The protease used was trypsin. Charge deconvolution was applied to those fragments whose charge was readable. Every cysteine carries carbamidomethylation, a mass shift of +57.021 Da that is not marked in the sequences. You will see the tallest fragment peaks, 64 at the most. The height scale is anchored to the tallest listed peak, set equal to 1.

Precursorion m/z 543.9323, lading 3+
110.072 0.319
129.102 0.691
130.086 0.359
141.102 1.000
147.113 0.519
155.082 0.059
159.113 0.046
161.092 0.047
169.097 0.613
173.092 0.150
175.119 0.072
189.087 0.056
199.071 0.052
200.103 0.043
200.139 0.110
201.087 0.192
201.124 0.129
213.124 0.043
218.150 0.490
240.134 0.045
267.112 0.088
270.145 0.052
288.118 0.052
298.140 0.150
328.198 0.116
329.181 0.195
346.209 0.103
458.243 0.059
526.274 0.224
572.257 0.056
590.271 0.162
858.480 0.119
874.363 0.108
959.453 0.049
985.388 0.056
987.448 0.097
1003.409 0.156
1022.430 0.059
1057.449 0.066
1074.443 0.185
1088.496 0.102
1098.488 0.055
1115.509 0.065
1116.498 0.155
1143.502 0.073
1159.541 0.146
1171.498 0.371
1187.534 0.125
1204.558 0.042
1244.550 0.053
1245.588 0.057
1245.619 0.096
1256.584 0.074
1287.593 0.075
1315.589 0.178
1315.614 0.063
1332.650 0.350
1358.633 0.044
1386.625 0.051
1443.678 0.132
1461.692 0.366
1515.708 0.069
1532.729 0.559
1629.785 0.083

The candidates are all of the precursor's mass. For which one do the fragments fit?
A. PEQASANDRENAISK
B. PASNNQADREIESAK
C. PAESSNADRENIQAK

Choice C, PAESSNADRENIQAK. Per candidate, the matched b and y ions number 3 for A, 5 for B and 12 for C.

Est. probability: 0.99
Assigned peaks: y(1)-H2O at 129.10, y(1)-NH3 at 130.09, a(2) at 141.10, y(1) at 147.11, b(2) at 169.10, internal AE-CO at 173.09, internal QA at 200.10, y(2)-H2O at 200.14, internal AE at 201.09, y(2)-NH3 at 201.12, y(2) at 218.15, a(3) at 270.15, internal AES at 288.12, b(3) at 298.14, y(3)-H2O at 328.20, y(3)-NH3 at 329.18, y(3) at 346.21, y(7) at 858.48, b(10) at 1057.45, a(11) at 1143.50, b(11) at 1171.50, y(11) at 1245.62, y(12)-NH3 at 1315.61, y(12) at 1332.65, y(13)-H2O at 1443.68, y(13) at 1461.69, y(14)-NH3 at 1515.71, y(14) at 1532.73, parent at 1629.79